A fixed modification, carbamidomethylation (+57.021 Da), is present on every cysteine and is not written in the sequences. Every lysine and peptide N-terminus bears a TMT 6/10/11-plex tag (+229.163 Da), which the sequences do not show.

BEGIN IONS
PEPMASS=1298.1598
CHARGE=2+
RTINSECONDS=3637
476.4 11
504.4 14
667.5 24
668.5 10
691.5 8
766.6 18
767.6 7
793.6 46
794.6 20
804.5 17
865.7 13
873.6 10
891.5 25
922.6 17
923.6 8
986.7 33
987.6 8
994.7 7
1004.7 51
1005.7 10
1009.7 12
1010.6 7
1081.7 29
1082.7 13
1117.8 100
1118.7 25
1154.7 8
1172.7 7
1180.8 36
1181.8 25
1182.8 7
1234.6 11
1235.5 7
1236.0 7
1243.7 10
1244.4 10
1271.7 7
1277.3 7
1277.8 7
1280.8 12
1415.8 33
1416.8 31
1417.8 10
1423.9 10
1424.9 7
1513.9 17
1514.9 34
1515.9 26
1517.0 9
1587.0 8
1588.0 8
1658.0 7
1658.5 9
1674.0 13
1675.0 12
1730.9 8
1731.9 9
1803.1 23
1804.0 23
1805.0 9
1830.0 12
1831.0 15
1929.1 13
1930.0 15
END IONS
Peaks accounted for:
  504.4 y(3)
  667.5 y(4)
  668.5 y(4) isotope
  766.6 y(5)
  767.6 y(5) isotope
  793.6 b(5)
  794.6 b(5) isotope
  865.7 y(6)
  922.6 b(6)
  923.6 b(6) isotope
  994.7 y(7)
  1009.7 b(7)
  1010.6 b(7) isotope
  1081.7 y(8)
  1082.7 y(8) isotope
  1154.7 b(8)-H2O
  1172.7 b(8)
  1180.8 y(9)
  1181.8 y(9) isotope
  1277.8 y(10)-H2O
  1415.8 b(10)
  1416.8 b(10) isotope
  1423.9 y(11)
  1424.9 y(11) isotope
  1514.9 b(11)
  1515.9 b(11) isotope
  1587.0 y(12)
  1588.0 y(12) isotope
  1674.0 y(13)
  1675.0 y(13) isotope
  1730.9 b(13)
  1731.9 b(13) isotope
  1803.1 y(14)
  1804.0 y(14) isotope
  1830.0 b(14)
  1831.0 b(14) isotope
  1929.1 b(15)
  1930.0 b(15) isotope
Proposed sequence: SLTFN(+0.98)ESYQDVSEVVYGAK (prob. 95%)
Error: -4.1 ppm
Bond coverage: 11 of 18
Observed mass: 2594.305 Da
Residues the ladder does not order: S1-N5, Q9-D10, G17-K19

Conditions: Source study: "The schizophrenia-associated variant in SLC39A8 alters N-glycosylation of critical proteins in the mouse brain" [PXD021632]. The study asks whether the schizophrenia-associated A391T variant of the manganese transporter SLC39A8 changes protein N-glycosylation in the brain, using homozygous knock-in mice compared with wild type. Cortex N-glycopeptides from several mice were enriched, TMT-labelled, pooled and fractionated by high-pH reversed phase. These runs are fractions of one multiplexed pool. Sample conditions: organism: Mus musculus; material: cerebral cortex; time: adult; extract: N-glycopeptides (HILIC and multi-lectin enrichment, PNGase F deglycosylated); fraction: 8. Proteins were digested with trypsin. Setup: Orbitrap Fusion Lumos, CID. Fragments were measured at unit resolution, so match them within 0.5 m/z.